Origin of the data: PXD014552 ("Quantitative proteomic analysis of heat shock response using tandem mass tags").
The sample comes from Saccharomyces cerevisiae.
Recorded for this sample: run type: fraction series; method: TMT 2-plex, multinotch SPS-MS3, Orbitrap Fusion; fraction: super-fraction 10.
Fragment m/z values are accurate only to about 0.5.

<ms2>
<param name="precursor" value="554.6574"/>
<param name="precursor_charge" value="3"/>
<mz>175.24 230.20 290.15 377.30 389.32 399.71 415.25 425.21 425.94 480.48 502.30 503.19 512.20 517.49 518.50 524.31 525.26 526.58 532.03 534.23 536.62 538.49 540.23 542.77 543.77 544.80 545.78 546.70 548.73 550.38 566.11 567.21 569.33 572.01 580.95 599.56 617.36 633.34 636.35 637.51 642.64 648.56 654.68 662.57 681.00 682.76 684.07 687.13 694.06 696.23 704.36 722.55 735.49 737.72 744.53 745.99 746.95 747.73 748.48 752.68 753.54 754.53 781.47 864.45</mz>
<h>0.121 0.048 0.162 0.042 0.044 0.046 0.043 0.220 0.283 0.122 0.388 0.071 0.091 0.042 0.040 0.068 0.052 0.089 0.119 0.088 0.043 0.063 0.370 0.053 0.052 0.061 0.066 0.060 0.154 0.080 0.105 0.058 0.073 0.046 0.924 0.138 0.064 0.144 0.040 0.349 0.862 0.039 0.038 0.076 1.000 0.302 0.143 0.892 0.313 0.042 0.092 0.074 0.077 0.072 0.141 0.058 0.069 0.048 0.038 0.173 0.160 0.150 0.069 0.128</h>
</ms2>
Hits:
1. [+229.1629]-VRTLVC[+57.0215]SDLLTR (99%)
Elemental formula: C68[13C]4H129N20[15N]O21S; Calculated mass: 1660.9497 Da; Error: +0.4 ppm; Explained intensity: 27%; Bond coverage: 7 of 11; Measured neutral mass: 1660.950 Da; Order taken from the database: V1-V5
Fragment matches: 175.24 is y1+; 389.32 is y3+; 502.30 is y4+; 503.19 is y4+ isotope; 548.73 is precursor-H2O+++; 580.95 is b8++; 617.36 is y5+; 637.51 is b9++; 694.06 is b10++; 704.36 is y6+; 744.53 is b11++; 864.45 is y7+